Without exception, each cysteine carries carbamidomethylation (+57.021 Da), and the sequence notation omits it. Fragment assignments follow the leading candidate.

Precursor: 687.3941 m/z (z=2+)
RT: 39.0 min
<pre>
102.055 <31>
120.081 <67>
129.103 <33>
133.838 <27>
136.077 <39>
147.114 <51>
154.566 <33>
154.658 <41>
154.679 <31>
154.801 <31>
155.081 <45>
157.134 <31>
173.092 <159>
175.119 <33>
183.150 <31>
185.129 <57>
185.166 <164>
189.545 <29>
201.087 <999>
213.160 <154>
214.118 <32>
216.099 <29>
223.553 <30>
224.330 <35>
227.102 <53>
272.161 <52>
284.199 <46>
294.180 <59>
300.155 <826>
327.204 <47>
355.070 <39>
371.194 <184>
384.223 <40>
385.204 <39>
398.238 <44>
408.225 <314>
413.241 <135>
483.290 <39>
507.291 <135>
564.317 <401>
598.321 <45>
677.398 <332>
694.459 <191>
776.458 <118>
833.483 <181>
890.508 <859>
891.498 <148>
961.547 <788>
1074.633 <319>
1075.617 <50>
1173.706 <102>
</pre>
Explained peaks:
y1 +K 147.114
y2 +F 294.180
y3 +N 408.225
y4 +V 507.291
y5 +G 564.317
y6 +L 677.398
y7 +V 776.458
y8 +G 833.483
y9 +G 890.508
y10 +A 961.547
y11 +L 1074.633
y12 +V 1173.706
b2 +AE 201.087
b3 +V 300.155
b4 +L 413.241
b7 +AGG 598.321
y1-H2O 129.103
a2 173.092
a3 272.161
LA-CO internal 157.134
LA internal 185.129
VL-CO internal 185.166
VL internal 213.160
VN internal 214.118
VLA internal 284.199
GGVL internal 327.204
LGVN internal 384.223
immonium E 102.055
immonium F 120.081
Leading candidate: AEVLAGGVLGVNFK
Probability: 99%
Other candidates: none close
Mods: none; Precursor error: +1.6 ppm; Share of listed intensity explained: 84%; Cleavages seen: 12 of 13; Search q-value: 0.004; Protein: LIM zinc-binding domain-containing protein (ANN_15074, A0ABQ8SZM6); Position in protein: 141-154; Taxon: Periplaneta americana; Observed mass: 1372.774 Da; Order not shown by the fragments: A1-E2

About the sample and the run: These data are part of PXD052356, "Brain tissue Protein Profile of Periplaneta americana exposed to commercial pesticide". Taxonomy: Periplaneta americana. Sample details: material: brain tissue; treatment: commercial pesticide (Laxman Rekha). Protein digestion was performed with trypsin. Recorded with HCD fragmentation (instrument: Q Exactive).